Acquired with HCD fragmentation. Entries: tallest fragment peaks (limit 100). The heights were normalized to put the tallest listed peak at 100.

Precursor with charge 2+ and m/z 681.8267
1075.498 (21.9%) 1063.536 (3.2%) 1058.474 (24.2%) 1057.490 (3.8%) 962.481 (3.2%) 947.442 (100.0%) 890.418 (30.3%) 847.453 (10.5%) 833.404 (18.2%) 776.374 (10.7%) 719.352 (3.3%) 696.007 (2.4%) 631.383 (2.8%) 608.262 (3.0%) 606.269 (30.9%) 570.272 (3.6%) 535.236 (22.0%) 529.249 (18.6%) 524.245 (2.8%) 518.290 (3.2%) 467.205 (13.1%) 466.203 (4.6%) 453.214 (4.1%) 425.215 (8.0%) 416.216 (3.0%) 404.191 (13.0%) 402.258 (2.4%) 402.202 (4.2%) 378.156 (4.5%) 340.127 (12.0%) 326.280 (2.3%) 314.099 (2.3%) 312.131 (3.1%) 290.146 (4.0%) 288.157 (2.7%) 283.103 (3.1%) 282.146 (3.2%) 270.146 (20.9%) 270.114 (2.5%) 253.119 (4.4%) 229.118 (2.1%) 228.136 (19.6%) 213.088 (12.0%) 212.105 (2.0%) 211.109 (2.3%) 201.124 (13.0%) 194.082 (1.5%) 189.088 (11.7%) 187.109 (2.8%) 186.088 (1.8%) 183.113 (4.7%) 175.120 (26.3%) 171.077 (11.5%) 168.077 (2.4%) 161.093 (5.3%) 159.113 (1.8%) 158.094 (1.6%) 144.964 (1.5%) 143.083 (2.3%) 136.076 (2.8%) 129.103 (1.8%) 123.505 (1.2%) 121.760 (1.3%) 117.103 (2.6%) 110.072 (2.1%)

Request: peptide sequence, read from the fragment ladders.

Precursor m/z = 681.8267, charge = 2+, neutral mass = 1361.639 Da.

y ions: C-terminus first, starting mass water plus a proton (19.018):
y1 175.120: +156.102 = R
y2 290.146: +115.026 = D
y3 404.191: +114.045 = N
y4 535.236: +131.045 = M
y5 606.269: +71.033 = A
y6 719.352: +113.083 = L/I
y7 776.374: +57.022 = G
y8 833.404: +57.030 = G
y9 890.418: +57.014 = G
y10 947.442: +57.024 = G
y11 1075.498: +128.056 = Q
Last y ion to MH+: 287.15 = possibly M + R (order not shown)

b ladder as read from the N-terminus, with a proton (1.007) as the base:
b2 189.088: +188.081 = possibly G + M, or S + T (order not shown)
b3 288.157: +99.069 = V
b4 416.216: +128.059 = Q

Together the steps give <188.081>VQGGGGLAMNDR, with each open stretch written as its mass. L is written for L/I.

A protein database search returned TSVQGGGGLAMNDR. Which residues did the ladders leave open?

TS weighs 188.080, for the gap of 188.081.
Its calculated mass is 1361.636 Da, and the precursor gives 1361.639.

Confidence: 0.99
Identified fragments: y1 = 175.120, y2 = 290.146, y3 = 404.191, y4 = 535.236, y5 = 606.269, y6 = 719.352, y7 = 776.374, y8 = 833.404, y9 = 890.418, y10 = 947.442, y11 = 1075.498, b2 = 189.088, b3 = 288.157, b4 = 416.216, y1-NH3 = 158.094, y11-H2O = 1057.490, y11-NH3 = 1058.474, y11-H2O++ = 529.249, b2-H2O = 171.077, b3-H2O = 270.146, a2 = 161.093, int(SV-CO) = 159.113, int(QG) = 186.088, int(SV) = 187.109, int(VQ) = 228.136